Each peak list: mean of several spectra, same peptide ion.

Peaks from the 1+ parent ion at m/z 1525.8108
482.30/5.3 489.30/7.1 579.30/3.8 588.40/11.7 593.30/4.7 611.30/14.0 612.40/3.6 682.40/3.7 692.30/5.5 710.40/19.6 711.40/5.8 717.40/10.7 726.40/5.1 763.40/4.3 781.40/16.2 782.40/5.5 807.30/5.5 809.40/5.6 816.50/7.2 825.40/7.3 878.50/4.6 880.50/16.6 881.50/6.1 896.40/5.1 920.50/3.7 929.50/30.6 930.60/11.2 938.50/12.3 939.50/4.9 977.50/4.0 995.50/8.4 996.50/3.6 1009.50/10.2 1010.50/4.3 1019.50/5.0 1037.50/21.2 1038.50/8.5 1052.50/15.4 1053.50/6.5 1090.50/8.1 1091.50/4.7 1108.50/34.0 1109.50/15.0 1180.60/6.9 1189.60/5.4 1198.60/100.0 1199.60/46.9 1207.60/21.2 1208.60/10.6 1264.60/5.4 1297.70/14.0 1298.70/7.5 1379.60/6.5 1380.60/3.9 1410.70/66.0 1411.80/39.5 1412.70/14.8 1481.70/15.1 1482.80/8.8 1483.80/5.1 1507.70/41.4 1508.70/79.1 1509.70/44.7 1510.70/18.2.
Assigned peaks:
ion	m/z
y6	588.40
y7 +E	717.40
y9 +IV	929.50
y12 +PGD	1198.60
y13 +V	1297.70
y14 +I	1410.70
b7	710.40
b9 +VE	938.50
b10 +V	1037.50
b11 +A	1108.50
b12 +V	1207.60
b7-H2O	692.30
b10-H2O	1019.50
b11-H2O	1090.50
b12-H2O	1189.60
a8	781.40
a10	1009.50
parent-H2O	1507.70
parent-NH3	1508.70
b7 iso1	711.40
y9 iso1	930.60
b9 iso1	939.50
b10 iso1	1038.50
b11-H2O iso1	1091.50
b11 iso1	1109.50
y12 iso1	1199.60
b12 iso1	1208.60
y13 iso1	1298.70
y14 iso1	1411.80
Proposed sequence: DIVPGDIVEVAVGDK
Posterior probability: 99%
Molecular formula: C67H112N16O24
Cleavages seen: 10 of 14
Order not shown by the fragments: P4-D6, G13-K15

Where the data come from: The analysed material came from Rattus norvegicus. Fragment ions were generated by CID. Low-resolution MS/MS; allow 0.5 m/z on fragment masses.